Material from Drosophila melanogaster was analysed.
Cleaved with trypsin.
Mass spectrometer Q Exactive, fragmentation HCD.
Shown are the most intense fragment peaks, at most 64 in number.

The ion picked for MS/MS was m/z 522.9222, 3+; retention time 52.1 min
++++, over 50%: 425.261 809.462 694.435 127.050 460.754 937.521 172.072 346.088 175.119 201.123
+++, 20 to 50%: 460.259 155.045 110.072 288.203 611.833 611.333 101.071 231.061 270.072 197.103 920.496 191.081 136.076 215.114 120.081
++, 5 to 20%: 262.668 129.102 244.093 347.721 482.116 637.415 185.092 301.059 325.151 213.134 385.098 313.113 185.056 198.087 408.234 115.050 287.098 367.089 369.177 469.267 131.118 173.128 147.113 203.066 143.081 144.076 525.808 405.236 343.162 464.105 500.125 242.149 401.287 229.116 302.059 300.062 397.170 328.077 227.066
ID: GNDDDIQDGLVHIR
Match probability: 99%
Monoisotopic mass: 1565.7434 Da
Mass error: +0.9 ppm
Explained intensity: 68%
Cleavages seen: 11 of 13
Measured neutral mass: 1565.745 Da
Ions assigned: 101.071: Q immonium; 110.072: H immonium; 144.076: a2; 155.045: b2-NH3; 172.072: b2; 175.119: y1; 201.123: internal DI-CO; 203.066: internal DD-CO; 213.134: y3(2+); 229.116: internal DI; 231.061: internal DD; 242.149: internal IQ; 244.093: internal QD; 262.668: y4(2+); 270.072: b3-NH3; 287.098: b3; 288.203: y2; 346.088: internal DDD; 347.721: y6(2+); 385.098: b4-NH3; 405.236: y7(2+); 408.234: y3-NH3; 425.261: y3; 460.259: y8-H2O(2+); 460.754: y8-NH3(2+); 469.267: y8(2+); 500.125: b5-NH3; 525.808: y9(2+); 637.415: y5; 694.435: y6; 809.462: y7; 920.496: y8-NH3; 937.521: y8